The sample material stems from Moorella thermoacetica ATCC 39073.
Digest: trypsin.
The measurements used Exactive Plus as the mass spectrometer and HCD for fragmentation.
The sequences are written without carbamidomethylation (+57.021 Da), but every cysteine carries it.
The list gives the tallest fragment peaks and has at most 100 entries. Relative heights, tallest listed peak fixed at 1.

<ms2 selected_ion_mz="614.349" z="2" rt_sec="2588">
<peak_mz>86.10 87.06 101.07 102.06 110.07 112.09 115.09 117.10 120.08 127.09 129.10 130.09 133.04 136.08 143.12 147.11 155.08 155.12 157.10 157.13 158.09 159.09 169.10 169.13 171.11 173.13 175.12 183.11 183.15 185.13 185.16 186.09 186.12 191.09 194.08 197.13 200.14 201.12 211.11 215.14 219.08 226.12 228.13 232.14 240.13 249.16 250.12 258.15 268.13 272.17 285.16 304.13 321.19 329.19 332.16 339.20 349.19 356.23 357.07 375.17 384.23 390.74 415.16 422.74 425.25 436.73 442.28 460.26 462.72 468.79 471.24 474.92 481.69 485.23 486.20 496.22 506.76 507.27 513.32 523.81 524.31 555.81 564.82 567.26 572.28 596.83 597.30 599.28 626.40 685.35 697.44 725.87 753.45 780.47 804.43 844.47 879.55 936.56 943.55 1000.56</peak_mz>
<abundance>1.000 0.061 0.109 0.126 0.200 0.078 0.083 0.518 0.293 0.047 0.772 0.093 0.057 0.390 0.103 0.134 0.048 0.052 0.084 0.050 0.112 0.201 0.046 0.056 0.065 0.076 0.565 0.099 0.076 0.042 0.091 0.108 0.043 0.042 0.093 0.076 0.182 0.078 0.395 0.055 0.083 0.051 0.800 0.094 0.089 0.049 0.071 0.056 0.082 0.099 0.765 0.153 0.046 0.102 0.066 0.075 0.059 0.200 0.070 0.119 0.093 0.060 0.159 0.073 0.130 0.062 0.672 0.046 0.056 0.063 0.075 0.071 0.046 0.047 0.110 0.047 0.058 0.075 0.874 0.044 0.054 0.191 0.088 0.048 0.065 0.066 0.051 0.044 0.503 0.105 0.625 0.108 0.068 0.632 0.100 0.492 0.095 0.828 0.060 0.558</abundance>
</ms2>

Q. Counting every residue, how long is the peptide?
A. The peptide is 12 residues long.

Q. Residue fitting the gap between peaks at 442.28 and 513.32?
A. The difference is 71.04, which corresponds to alanine (A), residue mass 71.04.

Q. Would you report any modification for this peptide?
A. Yes, the peptide bears oxidation on M5.

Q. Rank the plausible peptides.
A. VQGVM[Oxidation]AIAPLGR
Confidence: high

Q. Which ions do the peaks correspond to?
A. Imm-L/I (86.10) | Imm-Q (101.07) | Imm-R-17 (112.09) | internal GV-28 (129.10) | internal LG-28 (143.12) | internal GV (157.10) | internal AI-28 (157.13) | y1-17 (158.09) | internal AP (169.10) | internal LG (171.11) | y1 (175.12) | internal AI (185.13) | internal QG (186.09) | internal M[Oxidation]A-28 (191.09) | a2 (200.14) | b2-17 (211.11) | internal M[Oxidation]A (219.08) | b2 (228.13) | y2 (232.14) | b3-17 (268.13) | b3 (285.16) | internal GVM[Oxidation] (304.13) | internal M[Oxidation]AI (332.16) | internal APLG (339.20) | a4 (356.23) | internal GVM[Oxidation]A (375.17) | b4 (384.23) | y8-64^2 (390.74) | y8^2 (422.74) | y4-17 (425.25) | y4 (442.28) | y5 (513.32) | y6 (626.40) | y7 (697.44) | y8-64 (780.47) | y8 (844.47) | y9-64 (879.55) | y10-64 (936.56) | y9 (943.55) | y10 (1000.56)